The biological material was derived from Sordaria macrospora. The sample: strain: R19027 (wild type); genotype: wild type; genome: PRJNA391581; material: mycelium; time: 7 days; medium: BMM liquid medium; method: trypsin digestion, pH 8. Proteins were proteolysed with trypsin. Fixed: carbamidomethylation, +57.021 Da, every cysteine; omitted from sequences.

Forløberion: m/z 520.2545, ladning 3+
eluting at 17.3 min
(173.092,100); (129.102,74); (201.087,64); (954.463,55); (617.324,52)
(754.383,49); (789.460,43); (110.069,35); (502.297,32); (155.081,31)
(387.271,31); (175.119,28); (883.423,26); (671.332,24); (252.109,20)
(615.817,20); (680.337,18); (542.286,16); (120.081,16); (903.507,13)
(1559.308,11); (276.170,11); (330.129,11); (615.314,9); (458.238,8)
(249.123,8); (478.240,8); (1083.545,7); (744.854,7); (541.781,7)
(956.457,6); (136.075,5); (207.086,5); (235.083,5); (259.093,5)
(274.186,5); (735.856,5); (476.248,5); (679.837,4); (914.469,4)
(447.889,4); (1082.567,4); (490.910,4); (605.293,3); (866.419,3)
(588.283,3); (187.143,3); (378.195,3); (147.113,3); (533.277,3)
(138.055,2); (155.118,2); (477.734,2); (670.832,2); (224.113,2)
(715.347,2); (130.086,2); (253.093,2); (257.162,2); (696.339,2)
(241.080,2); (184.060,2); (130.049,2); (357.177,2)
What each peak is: y1 +R 175.119, y2 +V 274.186, y3 +L 387.271, y4 +D 502.297, y5 +D 617.324, y6 +H 754.383, y7 +E 883.423, y8 +A 954.463, y8++ 477.734, y9 +K 1082.567, y9++ 541.781, y10++ +F 615.314, y11++ +E 679.837, b2 +AE 201.087, b3 +E 330.129, b5 +FK 605.293, y2-NH3 257.162, y11-H2O++ 670.832, a2 173.092, int(EE-H2O) 241.080, int(HD) 253.093, int(EE) 259.093, int(FK) 276.170, int(EFKA) 476.248, immonium H 110.069, immonium F 120.081
Top hit: AEEFKAEHDDLVR
Assignment confidence: confident, 99%
Modified residues: none; Theoretical neutral mass: 1557.7423 Da; Precursor error: -0.4 ppm; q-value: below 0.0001; Specificity: one end was not made by the enzyme